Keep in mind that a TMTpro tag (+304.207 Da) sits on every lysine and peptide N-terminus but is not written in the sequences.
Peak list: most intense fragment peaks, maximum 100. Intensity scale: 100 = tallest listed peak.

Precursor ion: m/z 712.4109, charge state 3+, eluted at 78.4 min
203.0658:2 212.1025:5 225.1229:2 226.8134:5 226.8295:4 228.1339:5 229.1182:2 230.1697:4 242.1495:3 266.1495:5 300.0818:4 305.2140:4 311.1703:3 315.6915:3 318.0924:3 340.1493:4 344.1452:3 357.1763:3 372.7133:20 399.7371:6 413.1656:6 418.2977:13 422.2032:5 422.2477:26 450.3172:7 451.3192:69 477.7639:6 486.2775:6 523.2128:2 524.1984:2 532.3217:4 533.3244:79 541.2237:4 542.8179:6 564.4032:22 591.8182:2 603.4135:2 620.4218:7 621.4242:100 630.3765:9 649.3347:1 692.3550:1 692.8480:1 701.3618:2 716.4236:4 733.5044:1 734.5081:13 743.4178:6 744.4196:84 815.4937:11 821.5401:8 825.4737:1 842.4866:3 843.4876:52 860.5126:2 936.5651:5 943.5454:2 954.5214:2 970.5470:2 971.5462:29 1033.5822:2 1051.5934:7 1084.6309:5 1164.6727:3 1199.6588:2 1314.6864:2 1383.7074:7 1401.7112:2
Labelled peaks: y1 +K 451.3192, y2 +I 564.4032, y3 +G 621.4242, y4 +I 734.5081, y5 +S 821.5401, y6 +D 936.5651, y7 +D 1051.5934, y8 +L 1164.6727, b1 +L 418.2977, b2 +D 533.3244, b3 +P 630.3765, b4 +N 744.4196, b5 +V 843.4876, b6 +Q 971.5462, b7 +L 1084.6309, b8 +D 1199.6588, b9 +D 1314.6864, b10 +S 1401.7112, y3-H2O 603.4135, y7-H2O 1033.5822, b5-H2O 825.4737, b6-NH3 954.5214, b10-H2O 1383.7074, a4 716.4236, a5 815.4937, a6 943.5454, int(DS) 203.0658, int(PN) 212.1025, int(VQ) 228.1339, int(LD) 229.1182, int(QL) 242.1495, int(DDS-H2O) 300.0818, int(PNV) 311.1703, int(DDS) 318.0924, int(LDD) 344.1452, int(QLD) 357.1763, intact tag 305.2140
Rank 1: LDPNVQLDDSIGIK - 0.99
PTMs: only the fixed ones
Molecular formula: C82[13C]14H161N19[15N]4O30
Theoretical neutral mass: 2134.2131 Da
Explained intensity: 78%
Backbone bonds with an ion: 13 of 13
From protein: Transcription termination/antitermination protein NusA (nusA, Q6MMS7)
Residues: 89-102
Observed mass: 2134.211 Da
Stretches of unproven order: none

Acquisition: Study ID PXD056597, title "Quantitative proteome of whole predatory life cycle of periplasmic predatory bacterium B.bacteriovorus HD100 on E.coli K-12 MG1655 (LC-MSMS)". The sample comes from Bdellovibrio bacteriovorus HD100. Experimental condition: strain: HD100 and K-12 MG1655; material: cell pellet; genotype: wild type; medium: Ca/HEPES buffer. Enzymatic digestion was performed using trypsin. Data acquired on Orbitrap Fusion Lumos.